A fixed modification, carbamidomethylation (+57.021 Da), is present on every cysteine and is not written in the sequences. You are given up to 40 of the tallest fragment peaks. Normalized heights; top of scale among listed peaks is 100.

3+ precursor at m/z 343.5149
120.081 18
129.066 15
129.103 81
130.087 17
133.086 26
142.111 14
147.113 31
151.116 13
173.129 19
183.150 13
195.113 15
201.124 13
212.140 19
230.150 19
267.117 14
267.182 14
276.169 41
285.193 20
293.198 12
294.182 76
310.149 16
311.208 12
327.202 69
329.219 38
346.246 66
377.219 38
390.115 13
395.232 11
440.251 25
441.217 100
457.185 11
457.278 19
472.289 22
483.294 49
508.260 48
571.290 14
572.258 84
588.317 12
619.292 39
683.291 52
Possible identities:
1) KTVQMM[Oxidation]FK, secure
PTMs: oxidation on M6
Molecular formula: C45H77N11O12S2
Calculated monoisotopic mass: 1027.5195 Da
Source protein: Serpin B8 (SERPINB8, P50452)
Taxon: Homo sapiens
Neutral mass: 1027.523 Da
Residues the ladder does not order: K1-T2
Annotated peaks: {"147.113": "y1", "294.182": "y2", "441.217": "y3", "572.258": "y4", "230.150": "b2", "329.219": "b3", "457.278": "b4", "588.317": "b5", "129.103": "y1-H2O", "130.087": "y1-NH3", "276.169": "y2-H2O", "377.219": "y3-CH4SO", "508.260": "y4-CH4SO", "683.291": "y5-NH3", "212.140": "b2-H2O", "311.208": "b3-H2O", "440.251": "b4-NH3", "571.290": "b5-NH3", "173.129": "TV-CO internal", "201.124": "TV internal", "120.081": "F immonium"}

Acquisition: The sample was taken from Homo sapiens. The digestion used trypsin. Dissociation method: HCD.